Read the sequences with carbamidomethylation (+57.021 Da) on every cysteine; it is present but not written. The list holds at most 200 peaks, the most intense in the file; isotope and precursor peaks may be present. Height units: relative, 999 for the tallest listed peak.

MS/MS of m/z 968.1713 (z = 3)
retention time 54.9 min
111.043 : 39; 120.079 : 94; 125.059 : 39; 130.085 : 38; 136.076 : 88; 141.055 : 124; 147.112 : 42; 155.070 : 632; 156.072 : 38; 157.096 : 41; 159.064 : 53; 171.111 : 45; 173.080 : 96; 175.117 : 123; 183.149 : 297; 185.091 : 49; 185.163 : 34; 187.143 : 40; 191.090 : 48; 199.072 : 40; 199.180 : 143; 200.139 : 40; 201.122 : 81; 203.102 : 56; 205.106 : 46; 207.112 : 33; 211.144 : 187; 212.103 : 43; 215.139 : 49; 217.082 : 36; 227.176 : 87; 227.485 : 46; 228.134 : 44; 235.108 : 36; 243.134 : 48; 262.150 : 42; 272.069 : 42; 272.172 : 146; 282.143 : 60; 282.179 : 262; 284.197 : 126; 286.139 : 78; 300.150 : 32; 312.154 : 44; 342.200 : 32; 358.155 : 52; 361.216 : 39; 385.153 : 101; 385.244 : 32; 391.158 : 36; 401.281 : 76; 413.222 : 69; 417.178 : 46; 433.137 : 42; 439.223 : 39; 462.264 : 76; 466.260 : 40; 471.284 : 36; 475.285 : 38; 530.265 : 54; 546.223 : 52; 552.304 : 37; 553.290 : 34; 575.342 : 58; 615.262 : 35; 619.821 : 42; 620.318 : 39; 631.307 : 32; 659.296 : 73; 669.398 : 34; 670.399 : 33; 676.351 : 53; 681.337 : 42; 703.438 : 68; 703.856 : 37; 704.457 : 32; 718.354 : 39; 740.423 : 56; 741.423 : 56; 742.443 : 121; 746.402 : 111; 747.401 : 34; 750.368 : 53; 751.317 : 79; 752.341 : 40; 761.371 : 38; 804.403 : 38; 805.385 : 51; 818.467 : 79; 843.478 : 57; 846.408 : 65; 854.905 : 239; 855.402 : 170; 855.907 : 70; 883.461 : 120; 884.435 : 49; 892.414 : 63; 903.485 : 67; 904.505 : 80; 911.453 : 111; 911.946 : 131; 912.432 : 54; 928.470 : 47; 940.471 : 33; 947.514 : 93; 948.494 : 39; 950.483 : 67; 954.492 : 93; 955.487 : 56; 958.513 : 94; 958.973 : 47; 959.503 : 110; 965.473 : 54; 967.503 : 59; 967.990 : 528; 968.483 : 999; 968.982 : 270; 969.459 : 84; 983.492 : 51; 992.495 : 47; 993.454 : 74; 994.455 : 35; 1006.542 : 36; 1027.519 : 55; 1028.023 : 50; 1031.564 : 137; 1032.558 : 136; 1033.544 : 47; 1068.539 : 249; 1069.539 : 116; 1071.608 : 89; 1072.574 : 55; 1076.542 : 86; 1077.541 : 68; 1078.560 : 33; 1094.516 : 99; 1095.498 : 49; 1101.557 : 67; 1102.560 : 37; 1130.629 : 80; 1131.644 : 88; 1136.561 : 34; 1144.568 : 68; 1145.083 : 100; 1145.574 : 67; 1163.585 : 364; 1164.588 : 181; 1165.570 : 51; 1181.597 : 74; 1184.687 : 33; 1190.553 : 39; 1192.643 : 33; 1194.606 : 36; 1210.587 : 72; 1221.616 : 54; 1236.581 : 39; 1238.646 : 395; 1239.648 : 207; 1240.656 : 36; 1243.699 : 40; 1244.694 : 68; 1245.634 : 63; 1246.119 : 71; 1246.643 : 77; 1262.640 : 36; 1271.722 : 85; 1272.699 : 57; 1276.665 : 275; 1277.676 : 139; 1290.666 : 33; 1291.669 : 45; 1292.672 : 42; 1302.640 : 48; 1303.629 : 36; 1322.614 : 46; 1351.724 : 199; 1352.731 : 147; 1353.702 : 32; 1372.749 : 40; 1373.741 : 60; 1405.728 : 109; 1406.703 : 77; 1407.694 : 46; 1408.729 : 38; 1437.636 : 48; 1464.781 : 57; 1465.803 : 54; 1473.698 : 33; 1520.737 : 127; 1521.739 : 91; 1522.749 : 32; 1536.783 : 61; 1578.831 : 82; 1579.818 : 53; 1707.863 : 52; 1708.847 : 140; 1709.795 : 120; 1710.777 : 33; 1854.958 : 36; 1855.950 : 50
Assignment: TTPIAMSFAQFENLLGINAHTEDLLR
Confidence in the match: probable, 90%
PTMs: none
Formula: C129H204N34O40S
Calculated monoisotopic mass: 2901.4695 Da
Share of listed intensity explained: 21%
Bonds covered: 18 of 25
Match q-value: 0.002
Measured neutral mass: 2901.492 Da
Order not fixed by the main ion series: A5-M6, S7-F8, A9-Q10, T21-D23
Fragment assignments: 120.079 = imm(F) | 175.117 = y1 | 185.091 = b2-H2O | 203.102 = b2 | 282.143 = b3-H2O | 282.179 = internal-PIA | 284.197 = internal-LLG | 300.150 = b3 | 342.200 = internal-DLL | 391.158 = internal-FEN | 401.281 = y3 | 413.222 = internal-PIAM | 466.260 = b5-H2O | 619.821 = y11²⁺ | 620.318 = y11²⁺ iso1 | 746.402 = y6 | 747.401 = y6 iso1 | 883.461 = y7 | 954.492 = y8 | 955.487 = y8 iso1 | 983.492 = y17-NH3²⁺ | 1027.519 = y18²⁺ | 1028.023 = y18²⁺ iso1 | 1068.539 = y9 | 1069.539 = y9 iso1 | 1144.568 = y20²⁺ | 1181.597 = y10 | 1221.616 = y11-NH3 | 1238.646 = y11 | 1239.648 = y11 iso1 | 1240.656 = y11 iso2 | 1245.634 = y22²⁺ | 1351.724 = y12 | 1352.731 = y12 iso1 | 1464.781 = y13 | 1578.831 = y14 | 1707.863 = y15 | 1854.958 = y16 | 1855.950 = y16 iso1

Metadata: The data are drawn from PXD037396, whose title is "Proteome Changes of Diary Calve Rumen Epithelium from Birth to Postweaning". The sample under study is from Bos taurus. Digested with trypsin. For these measurements the instrument was Q Exactive HF and fragmentation was done by HCD.